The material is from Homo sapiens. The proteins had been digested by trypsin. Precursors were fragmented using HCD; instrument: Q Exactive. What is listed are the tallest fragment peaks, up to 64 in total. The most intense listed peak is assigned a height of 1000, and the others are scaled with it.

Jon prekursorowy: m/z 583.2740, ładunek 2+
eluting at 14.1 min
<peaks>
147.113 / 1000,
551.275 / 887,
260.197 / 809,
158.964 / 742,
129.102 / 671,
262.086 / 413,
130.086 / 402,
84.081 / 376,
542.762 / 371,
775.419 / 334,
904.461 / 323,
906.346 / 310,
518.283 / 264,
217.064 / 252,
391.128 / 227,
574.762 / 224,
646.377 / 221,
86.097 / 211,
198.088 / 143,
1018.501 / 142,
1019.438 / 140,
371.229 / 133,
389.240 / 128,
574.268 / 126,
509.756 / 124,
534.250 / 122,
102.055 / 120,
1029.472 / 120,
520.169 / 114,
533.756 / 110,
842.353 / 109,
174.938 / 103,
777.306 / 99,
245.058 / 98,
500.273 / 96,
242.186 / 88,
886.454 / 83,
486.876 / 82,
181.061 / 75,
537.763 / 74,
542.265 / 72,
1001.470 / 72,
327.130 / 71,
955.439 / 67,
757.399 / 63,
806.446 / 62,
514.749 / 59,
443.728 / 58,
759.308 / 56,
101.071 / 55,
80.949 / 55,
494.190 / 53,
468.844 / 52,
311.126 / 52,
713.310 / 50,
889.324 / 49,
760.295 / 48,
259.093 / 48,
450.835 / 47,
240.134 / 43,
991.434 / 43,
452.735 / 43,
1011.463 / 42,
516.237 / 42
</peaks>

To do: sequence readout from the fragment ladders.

Neutral precursor mass: 1164.533 Da, from m/z 583.2740 at charge 2+.

Stepping through the y ions from the C-terminus, beginning from water plus a proton (19.018):
y1 147.113: +128.095 = K
y2 260.197: +113.084 = L/I
y3 389.240: +129.043 = E
y4 518.283: +129.043 = E
y5 646.377: +128.094 = K
y6 775.419: +129.042 = E
y7 904.461: +129.042 = E
y8 1018.501: +114.040 = N
Difference between MH+ and the last y ion: 147.04 = M(+15.99)

Series: b; read from: N-terminus; start: a proton (1.007):
b2 262.086: +261.079 = a gap consistent with M(+15.99) + N
b3 391.128: +129.042 = E
b4 520.169: +129.041 = E
b6 777.306: +257.137 = a gap consistent with E + K, or R + T
b7 906.346: +129.040 = E
b8 1019.438: +113.092 = L/I
What remains between the final b ion and the whole peptide (MH+, less water)? 128.09 = K

Calculated mass 1164.533 Da; matched peptide M[Oxidation]NEEKEELK. The mass differences alone cannot distinguish L from I.

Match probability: 0.99
Ion assignments:
* 147.113 = y1
* 260.197 = y2
* 389.240 = y3
* 518.283 = y4
* 646.377 = y5
* 775.419 = y6
* 904.461 = y7
* 452.735 = y7^2
* 1018.501 = y8
* 509.756 = y8^2
* 262.086 = b2
* 391.128 = b3
* 520.169 = b4
* 777.306 = b6
* 906.346 = b7
* 1019.438 = b8
* 129.102 = y1-18
* 130.086 = y1-17
* 242.186 = y2-18
* 371.229 = y3-18
* 500.273 = y4-18
* 886.454 = y7-18
* 443.728 = y7-18^2
* 1001.470 = y8-17
* 198.088 = b2-64
* 245.058 = b2-17
* 327.130 = b3-64
* 713.310 = b6-64
* 842.353 = b7-64
* 889.324 = b7-17
* 955.439 = b8-64
* 991.434 = a8
* 551.275 = precursor-64^2
* 574.268 = precursor-18^2
* 574.762 = precursor-17^2
* 259.093 = internal EE
* 84.081 = imm. K-17
* 86.097 = imm. L/I
* 102.055 = imm. E